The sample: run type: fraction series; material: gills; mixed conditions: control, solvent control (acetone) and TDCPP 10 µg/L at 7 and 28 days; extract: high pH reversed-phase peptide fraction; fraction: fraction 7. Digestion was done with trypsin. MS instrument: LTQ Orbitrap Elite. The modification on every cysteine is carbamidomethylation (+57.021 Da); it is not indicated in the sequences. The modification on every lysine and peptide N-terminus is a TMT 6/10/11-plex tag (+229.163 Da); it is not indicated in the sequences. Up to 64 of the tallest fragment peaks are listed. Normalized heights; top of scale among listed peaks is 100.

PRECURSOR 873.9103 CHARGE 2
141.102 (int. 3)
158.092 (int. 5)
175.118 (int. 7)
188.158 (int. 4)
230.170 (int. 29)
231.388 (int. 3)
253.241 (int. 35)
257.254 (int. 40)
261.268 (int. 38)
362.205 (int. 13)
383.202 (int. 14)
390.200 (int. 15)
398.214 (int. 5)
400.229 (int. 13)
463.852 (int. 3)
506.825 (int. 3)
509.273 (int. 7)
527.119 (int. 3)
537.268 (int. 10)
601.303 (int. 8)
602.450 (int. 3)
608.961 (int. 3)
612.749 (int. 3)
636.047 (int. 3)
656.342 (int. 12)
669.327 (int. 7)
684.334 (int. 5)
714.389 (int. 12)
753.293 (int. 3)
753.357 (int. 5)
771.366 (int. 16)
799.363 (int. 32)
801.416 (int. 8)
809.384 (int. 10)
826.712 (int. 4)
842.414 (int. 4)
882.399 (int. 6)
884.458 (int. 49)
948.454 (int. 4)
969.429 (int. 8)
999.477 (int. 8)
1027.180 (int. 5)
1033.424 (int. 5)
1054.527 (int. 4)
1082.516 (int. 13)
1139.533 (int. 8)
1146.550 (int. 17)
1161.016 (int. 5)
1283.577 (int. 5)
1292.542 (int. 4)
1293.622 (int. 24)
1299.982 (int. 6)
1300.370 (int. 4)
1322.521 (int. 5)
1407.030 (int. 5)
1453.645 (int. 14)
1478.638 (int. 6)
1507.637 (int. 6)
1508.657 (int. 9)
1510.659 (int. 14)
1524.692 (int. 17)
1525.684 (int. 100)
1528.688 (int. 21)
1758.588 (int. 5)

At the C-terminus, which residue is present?
Arginine (R)

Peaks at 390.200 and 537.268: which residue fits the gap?
Delta = 147.068; match: phenylalanine (F) (residue mass 147.068).

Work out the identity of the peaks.
158.092 y1-NH3; 175.118 y1; 230.170 tag ion; 362.205 a1; 383.202 y4-NH3; 390.200 b1; 400.229 y4; 509.273 a2; 537.268 b2; 601.303 y7; 656.342 a3; 684.334 b3; 714.389 y8; 771.366 a4; 799.363 b4; 801.416 y9; 882.399 b5-CH4SO; 884.458 y10-CH4SO; 948.454 y10; 969.429 b6-CH4SO; 999.477 y11-CH4SO; 1033.424 b6; 1082.516 b7-CH4SO; 1139.533 b8-CH4SO; 1146.550 y12-CH4SO; 1293.622 y13-CH4SO

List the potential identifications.
CFFDM(+15.99)SIGGSPAGR (99%)

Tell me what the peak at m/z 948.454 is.
That peak, m/z 948.454, is y10: the last 10 residues (MSIGGSPAGR), charge 1+.